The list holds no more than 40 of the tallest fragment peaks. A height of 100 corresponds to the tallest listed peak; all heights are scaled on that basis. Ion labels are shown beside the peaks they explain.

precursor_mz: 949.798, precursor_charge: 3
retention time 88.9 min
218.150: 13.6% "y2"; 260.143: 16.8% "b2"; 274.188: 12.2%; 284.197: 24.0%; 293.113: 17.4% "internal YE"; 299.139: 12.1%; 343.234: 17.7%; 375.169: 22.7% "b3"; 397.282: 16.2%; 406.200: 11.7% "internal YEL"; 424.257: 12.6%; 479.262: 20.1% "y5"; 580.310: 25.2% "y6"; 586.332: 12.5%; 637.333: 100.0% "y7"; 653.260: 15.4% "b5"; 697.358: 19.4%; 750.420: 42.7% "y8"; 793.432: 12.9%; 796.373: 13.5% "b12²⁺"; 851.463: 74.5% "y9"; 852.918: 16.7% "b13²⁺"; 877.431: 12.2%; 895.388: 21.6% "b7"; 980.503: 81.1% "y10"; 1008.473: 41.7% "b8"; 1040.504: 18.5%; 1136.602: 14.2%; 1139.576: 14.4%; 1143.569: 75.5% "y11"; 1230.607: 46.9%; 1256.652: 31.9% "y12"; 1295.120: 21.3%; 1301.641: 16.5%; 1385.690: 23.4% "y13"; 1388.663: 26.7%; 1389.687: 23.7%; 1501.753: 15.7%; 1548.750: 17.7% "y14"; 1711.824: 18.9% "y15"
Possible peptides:
#1 MKDYDELLKYYELYETIGTGGFAK [99%]
PTMs: none | Formula: C132H195N27O41S | Calculated monoisotopic mass: 2846.3724 Da | Explained intensity: 67% | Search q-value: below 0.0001 | Source protein: Maternal embryonic leucine zipper kinase (Melk, Q61846) | Residues: 1-24 | Species: Mus musculus | Precursor neutral mass: 2846.372 Da | Order not shown by the fragments: M1-K2, Y4-D5, E6-L7, G20-F22, A23-K24

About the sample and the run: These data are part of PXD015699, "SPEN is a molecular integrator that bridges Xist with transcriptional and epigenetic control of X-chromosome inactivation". Source organism: Mus musculus. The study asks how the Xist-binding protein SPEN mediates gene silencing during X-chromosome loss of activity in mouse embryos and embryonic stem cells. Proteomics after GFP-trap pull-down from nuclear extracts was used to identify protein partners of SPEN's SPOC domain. Sample details: material: nuclear extract; extract: GFP-trap immunoprecipitate. enzyme=trypsin. The fragmentation method was HCD, and the measurements were made on Q Exactive HF-X.